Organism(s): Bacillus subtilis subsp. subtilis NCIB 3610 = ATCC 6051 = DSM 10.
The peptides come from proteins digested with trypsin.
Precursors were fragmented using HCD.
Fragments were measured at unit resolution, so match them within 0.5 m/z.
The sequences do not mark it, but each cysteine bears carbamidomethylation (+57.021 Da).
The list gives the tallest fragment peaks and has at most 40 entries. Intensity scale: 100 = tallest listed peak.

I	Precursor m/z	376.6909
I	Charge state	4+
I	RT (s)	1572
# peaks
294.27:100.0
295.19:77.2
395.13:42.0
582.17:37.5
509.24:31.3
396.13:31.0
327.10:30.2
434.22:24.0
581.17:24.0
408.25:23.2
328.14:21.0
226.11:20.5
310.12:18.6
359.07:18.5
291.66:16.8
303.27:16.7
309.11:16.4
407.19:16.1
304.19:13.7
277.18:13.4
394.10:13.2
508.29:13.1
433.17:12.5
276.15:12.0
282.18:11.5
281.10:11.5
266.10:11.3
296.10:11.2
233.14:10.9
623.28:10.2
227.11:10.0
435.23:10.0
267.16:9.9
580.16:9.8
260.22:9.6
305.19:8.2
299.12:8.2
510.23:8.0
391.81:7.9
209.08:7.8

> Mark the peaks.
y4 434.22
b2-H2O 277.18
y2 260.22

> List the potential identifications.
#1 YMHQHLPYSSLK (95%)

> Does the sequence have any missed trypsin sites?
No.

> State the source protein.
Sigma factor SigB regulation protein RsbQ (rsbQ, O07015), residues 229 to 240.

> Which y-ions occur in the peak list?
y2 and y4.

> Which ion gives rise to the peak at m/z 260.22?
The ion y2 accounts for m/z 260.22: the last 2 residues (LK), charge 1+.